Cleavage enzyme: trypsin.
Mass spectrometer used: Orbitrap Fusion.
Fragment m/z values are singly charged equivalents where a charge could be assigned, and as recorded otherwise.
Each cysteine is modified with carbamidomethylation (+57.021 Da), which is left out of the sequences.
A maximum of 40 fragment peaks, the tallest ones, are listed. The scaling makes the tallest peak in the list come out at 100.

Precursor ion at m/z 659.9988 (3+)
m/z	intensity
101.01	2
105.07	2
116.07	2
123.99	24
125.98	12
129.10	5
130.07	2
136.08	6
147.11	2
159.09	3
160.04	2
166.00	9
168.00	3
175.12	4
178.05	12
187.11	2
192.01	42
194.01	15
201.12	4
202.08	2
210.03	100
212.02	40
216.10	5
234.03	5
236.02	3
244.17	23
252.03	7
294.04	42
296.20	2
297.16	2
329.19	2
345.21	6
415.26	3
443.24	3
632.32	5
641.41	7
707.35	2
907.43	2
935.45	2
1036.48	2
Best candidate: SQISNISVIEEATYNPGR
Estimated confidence: 0.90
Modified residues: none
Theoretical neutral mass: 1976.9803 Da
Bond coverage: 7 of 17
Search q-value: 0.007
Neutral mass: 1976.975 Da
Ion assignments: imm(Y) = 136.08, y1 = 175.12, b2 = 216.10, y3 = 329.19, y4 = 443.24, y6 = 707.35, y8 = 907.43, y9 = 1036.48